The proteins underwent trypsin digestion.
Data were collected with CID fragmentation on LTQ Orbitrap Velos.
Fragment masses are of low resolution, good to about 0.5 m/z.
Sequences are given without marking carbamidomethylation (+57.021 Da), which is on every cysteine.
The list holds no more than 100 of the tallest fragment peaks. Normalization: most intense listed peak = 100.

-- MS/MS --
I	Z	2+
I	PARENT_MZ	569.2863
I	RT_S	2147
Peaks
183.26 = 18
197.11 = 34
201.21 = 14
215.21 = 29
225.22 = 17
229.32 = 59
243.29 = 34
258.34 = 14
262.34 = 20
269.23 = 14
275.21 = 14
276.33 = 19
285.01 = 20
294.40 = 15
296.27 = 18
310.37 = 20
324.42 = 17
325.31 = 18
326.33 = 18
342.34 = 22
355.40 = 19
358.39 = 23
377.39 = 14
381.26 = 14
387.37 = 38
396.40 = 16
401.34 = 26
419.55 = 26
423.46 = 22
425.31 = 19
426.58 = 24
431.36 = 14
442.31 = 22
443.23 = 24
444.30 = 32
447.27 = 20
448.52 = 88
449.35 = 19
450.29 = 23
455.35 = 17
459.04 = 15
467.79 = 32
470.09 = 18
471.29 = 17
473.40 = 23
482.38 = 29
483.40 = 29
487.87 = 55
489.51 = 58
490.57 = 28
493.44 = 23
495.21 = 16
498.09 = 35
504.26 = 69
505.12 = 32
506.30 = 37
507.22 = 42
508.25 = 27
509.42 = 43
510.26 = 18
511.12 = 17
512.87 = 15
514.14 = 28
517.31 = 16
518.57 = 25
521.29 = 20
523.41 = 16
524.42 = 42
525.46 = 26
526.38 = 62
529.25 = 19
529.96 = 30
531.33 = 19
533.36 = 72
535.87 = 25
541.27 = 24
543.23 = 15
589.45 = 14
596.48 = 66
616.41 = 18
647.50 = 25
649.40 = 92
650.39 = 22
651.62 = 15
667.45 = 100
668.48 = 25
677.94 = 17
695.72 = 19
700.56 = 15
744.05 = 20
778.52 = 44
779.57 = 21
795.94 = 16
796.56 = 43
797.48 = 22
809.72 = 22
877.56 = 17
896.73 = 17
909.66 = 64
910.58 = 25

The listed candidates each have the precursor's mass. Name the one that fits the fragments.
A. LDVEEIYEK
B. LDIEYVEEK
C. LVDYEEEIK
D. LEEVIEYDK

B. For the b and y ions, the match counts are 5 for A, 10 for B, 4 for C and 7 for D.

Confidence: confident, 99%
Matched peaks:
a2: 201.21
b2: 229.32
y2: 276.33
b3-H2O: 324.42
b3: 342.34
y4: 504.26
b5-H2O: 616.41
y5: 667.45
y5 iso1: 668.48
y6: 796.56
y6 iso1: 797.48
y7: 909.66
y7 iso1: 910.58